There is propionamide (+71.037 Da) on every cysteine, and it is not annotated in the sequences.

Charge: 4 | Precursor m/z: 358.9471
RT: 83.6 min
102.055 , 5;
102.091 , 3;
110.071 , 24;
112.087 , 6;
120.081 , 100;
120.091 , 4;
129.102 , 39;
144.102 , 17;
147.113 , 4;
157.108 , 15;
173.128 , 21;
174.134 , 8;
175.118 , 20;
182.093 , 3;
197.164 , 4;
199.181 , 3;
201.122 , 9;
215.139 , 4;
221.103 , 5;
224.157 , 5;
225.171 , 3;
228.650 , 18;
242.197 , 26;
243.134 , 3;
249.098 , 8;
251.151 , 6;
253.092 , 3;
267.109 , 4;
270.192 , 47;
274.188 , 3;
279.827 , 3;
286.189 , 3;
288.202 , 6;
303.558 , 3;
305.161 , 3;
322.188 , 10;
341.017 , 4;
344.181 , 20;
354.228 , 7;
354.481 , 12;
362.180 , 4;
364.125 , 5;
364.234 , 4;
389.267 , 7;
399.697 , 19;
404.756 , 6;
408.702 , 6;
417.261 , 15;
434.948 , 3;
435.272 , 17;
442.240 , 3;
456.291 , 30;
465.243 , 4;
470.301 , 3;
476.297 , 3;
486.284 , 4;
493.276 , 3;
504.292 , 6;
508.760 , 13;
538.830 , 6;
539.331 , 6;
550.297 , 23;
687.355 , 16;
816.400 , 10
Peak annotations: 175.12 = y1 +R, 322.19 = y2 +F, 435.27 = y3 +I, 550.30 = y4 +D, 687.36 = y5 +H, 344.18 = y5++, 816.40 = y6 +E, 408.70 = y6++, 465.24 = y7++ +L, 508.76 = y8++ +S, 270.19 = b2 +RI, 417.26 = b3 +F, 504.29 = b4 +S, 442.24 = b7++ +LEH, 157.11 = y1-H2O, 305.16 = y2-NH3, 399.70 = y6-H2O++, 486.28 = b4-H2O, 242.20 = a2, 389.27 = a3, 476.30 = a4, 173.13 = internal SL-CO, 201.12 = internal SL, 215.14 = internal LE-CO, 243.13 = internal LE, 249.10 = internal EH-H2O, 253.09 = internal HD, 267.11 = internal EH, 102.06 = imm E, 110.07 = imm H, 112.09 = imm R-NH3, 120.08 = imm F
Possible peptides:
1. RIFSLEHDIFR	high
Modified residues: none; Elemental formula: C66H101N19O17; Theoretical neutral mass: 1431.7623 Da; Precursor mass error: -2.1 ppm; Share of listed intensity explained: 67%; Bond coverage: 9 of 10; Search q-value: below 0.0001; Protein's organism: Bos taurus

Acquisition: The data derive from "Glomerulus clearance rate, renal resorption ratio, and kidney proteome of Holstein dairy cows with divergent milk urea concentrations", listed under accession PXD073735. Sampled organism(s): Bos taurus. Conditions of this sample: strain: German Holstein; material: kidney cortex and medulla; medium: total mixed ration, 15% crude protein. Proteolysis: trypsin. What were the spectra measured on? Q Exactive HF.